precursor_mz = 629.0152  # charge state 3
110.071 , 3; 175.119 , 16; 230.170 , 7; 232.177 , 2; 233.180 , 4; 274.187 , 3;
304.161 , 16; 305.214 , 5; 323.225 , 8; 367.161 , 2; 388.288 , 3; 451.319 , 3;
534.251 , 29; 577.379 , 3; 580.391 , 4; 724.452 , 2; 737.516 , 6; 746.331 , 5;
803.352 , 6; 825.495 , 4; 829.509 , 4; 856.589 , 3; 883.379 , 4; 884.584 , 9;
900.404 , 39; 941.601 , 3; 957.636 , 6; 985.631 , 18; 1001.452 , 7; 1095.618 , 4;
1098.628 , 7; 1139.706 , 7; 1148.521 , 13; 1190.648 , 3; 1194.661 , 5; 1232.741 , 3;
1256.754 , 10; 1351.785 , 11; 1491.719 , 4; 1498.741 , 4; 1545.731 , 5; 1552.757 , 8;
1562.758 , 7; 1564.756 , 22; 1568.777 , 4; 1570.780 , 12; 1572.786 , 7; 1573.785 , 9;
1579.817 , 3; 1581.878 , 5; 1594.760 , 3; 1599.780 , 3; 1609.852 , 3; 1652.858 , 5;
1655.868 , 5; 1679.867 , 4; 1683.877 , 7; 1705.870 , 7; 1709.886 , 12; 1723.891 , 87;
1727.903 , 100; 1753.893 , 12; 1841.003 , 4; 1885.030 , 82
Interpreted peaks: 175.119 is y1+ +R | 304.161 is y2+ +E | 534.251 is y4+ +TE | 746.331 is y6+ +PD | 803.352 is y7+ +G | 900.404 is y8+ +P | 1001.452 is y9+ +T | 1148.521 is y10+ +F | 737.516 is b1+ +[TMTpro]-K[TMTpro] | 884.584 is b2+ +F | 985.631 is b3+ +T | 1139.706 is b5+ +PG | 1351.785 is b7+ +PD | 1581.878 is b9+ +TE | 883.379 is y8-NH3+ | 856.589 is a2+ | 957.636 is a3+ | 1885.030 is precursor+ | 367.161 is int. PGPD | 305.214 is whole tag
Hits: {"[TMTpro]-K[TMTpro]FTPGPDTEER": "near certain"}
Precursor mass error: -0.0 ppm; Backbone bonds with an ion: 8 of 10; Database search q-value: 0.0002; Protein: Thiamine-triphosphatase (Thtpa, Q8CGV7); Residues: 11-21; Observed mass: 1884.024 Da; Order not fixed by the main ion series: P6-D7, T8-E9

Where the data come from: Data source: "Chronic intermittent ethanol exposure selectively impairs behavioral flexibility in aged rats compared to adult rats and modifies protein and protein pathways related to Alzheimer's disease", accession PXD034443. Sampled organism(s): Rattus norvegicus. Recorded for this sample: material: hippocampus; time: aged (70 weeks old at start); tmt mix: ethanol gavage and water gavage rats; fraction: 17. The proteins had been digested by trypsin. Measurements were performed with Q Exactive HF as the instrument.